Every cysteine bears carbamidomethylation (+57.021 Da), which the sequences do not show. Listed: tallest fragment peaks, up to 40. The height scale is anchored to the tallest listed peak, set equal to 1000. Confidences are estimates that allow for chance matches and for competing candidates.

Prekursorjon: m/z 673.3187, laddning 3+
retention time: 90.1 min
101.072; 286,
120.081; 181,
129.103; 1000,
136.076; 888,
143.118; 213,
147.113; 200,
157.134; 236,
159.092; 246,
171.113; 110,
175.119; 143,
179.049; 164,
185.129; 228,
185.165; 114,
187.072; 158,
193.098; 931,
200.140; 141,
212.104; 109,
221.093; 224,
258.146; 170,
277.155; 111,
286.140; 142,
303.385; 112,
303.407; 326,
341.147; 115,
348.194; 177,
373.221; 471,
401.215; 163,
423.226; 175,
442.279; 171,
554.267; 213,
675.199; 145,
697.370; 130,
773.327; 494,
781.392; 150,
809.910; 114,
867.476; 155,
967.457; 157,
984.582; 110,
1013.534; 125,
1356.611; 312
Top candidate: GYQNAKPYEGENLMFEK
How sure: 90%
Formula: C90H132N22O29S
Monoisotopic mass: 2016.9251 Da
Matched intensity: 50%
Bond coverage: 7 of 16
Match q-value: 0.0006
Ion assignments:
101.072; 286 (Q immonium),
120.081; 181 (F immonium),
129.103; 1000 (y1-H2O),
136.076; 888 (Y immonium),
143.118; 213 (none),
147.113; 200 (y1),
157.134; 236 (none),
159.092; 246 (none),
171.113; 110 (none),
175.119; 143 (none),
179.049; 164 (none),
185.129; 228 (none),
185.165; 114 (none),
187.072; 158 (none),
193.098; 931 (a2),
200.140; 141 (none),
212.104; 109 (none),
221.093; 224 (b2),
258.146; 170 (y2-H2O),
277.155; 111 (none),
286.140; 142 (none),
303.385; 112 (none),
303.407; 326 (none),
341.147; 115 (none),
348.194; 177 (none),
373.221; 471 (none),
401.215; 163 (none),
423.226; 175 (y3),
442.279; 171 (none),
554.267; 213 (y4),
675.199; 145 (none),
697.370; 130 (none),
773.327; 494 (none),
781.392; 150 (y6),
809.910; 114 (none),
867.476; 155 (none),
967.457; 157 (y8),
984.582; 110 (none),
1013.534; 125 (none),
1356.611; 312 (y11)

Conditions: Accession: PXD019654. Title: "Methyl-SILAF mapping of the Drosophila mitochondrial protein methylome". The specimen is from Drosophila melanogaster. The enzyme used for digestion was trypsin. Fragmented using HCD.